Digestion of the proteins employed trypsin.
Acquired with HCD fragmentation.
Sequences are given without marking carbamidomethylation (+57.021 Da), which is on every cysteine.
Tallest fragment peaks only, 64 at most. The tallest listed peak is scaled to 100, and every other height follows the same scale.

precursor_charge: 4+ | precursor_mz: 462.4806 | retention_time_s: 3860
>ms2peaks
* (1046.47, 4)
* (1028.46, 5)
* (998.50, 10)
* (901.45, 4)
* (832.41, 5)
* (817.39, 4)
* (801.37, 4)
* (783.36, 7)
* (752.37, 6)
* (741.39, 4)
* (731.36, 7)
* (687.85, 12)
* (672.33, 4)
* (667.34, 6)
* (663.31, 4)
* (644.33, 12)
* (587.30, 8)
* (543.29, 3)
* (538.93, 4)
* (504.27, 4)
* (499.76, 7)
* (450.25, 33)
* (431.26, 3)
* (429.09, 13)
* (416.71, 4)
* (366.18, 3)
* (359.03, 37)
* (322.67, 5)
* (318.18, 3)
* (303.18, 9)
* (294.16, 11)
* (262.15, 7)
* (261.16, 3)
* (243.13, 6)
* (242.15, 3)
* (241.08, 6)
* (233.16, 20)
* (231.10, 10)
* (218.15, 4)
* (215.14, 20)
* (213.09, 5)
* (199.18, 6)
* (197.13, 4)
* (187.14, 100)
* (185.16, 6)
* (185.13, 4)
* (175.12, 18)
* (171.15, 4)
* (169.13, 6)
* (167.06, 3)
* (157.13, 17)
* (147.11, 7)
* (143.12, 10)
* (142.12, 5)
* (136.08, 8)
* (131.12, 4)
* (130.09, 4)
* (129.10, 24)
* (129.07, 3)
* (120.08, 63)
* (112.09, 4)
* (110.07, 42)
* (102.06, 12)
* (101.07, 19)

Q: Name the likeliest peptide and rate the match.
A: TLEEAIRSDTSGHFQR
Posterior probability: 99%

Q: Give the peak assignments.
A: 187.14 is a2+, 120.08 is imm(F), 110.07 is imm(H), 450.25 is y3+, 215.14 is b2+, 101.07 is imm(Q), 175.12 is y1+, 157.13 is int(AI-CO), 102.06 is imm(E), 687.85 is y12++, 644.33 is y5+, 294.16 is y4++, 303.18 is y2+, 587.30 is y4+, 731.36 is y6+, 752.37 is y13++, 243.13 is int(LE), 322.67 is y5++, 832.41 is y7+, 185.13 is int(AI), 112.09 is imm(R-NH3), 197.13 is b2-H2O+, 416.71 is y7++, 366.18 is y6++